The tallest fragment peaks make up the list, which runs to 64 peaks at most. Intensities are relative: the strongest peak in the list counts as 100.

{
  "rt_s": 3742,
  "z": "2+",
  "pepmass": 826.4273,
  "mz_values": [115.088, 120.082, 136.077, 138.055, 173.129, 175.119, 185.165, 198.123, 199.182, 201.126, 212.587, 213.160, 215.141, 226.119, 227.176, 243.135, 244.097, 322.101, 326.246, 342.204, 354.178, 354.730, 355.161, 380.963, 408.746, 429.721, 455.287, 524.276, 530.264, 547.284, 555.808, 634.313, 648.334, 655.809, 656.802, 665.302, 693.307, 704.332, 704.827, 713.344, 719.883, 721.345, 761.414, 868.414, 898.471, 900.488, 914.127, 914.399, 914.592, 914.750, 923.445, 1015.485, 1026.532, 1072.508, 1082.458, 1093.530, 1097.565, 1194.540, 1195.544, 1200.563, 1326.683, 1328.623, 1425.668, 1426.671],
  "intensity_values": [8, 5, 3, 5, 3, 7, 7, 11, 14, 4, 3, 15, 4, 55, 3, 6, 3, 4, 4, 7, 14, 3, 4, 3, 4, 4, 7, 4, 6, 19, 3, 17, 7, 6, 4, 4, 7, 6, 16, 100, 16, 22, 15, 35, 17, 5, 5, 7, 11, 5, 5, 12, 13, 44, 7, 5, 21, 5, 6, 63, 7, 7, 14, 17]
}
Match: LIPQQGFFSSPSTSR
How sure: high
Mods: none
Calculated monoisotopic mass: 1650.8366 Da
Mass error: +2.1 ppm
Intensity explained: 63%
Bonds covered: 10 of 14
Protein match: Epidermal growth factor receptor (EGFR, P00533)
Position in protein: 1017-1031
Protein's organism: Homo sapiens
Measured neutral mass: 1650.840 Da
Matched peaks: 120.082 immonium F | 175.119 y1 | 198.123 int. PQ-CO | 199.182 a2 | 226.119 int. PQ | 227.176 b2 | 354.178 int. PQQ | 530.264 y5-NH3 | 547.284 y5 | 634.313 y6 | 655.809 y12-H2O(2+) | 704.827 y13-NH3(2+) | 713.344 y13(2+) | 721.345 y7 | 868.414 y8 | 1015.485 y9 | 1072.508 y10 | 1200.563 y11 | 1328.623 y12 | 1425.668 y13 | 1426.671 y13 M+1

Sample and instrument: Organism: Homo sapiens. Sample details: material: cells; genotype: wild type EGFR; extract: EGFR immunoprecipitate; method: AP-MS, Q Exactive. Acquired with HCD fragmentation.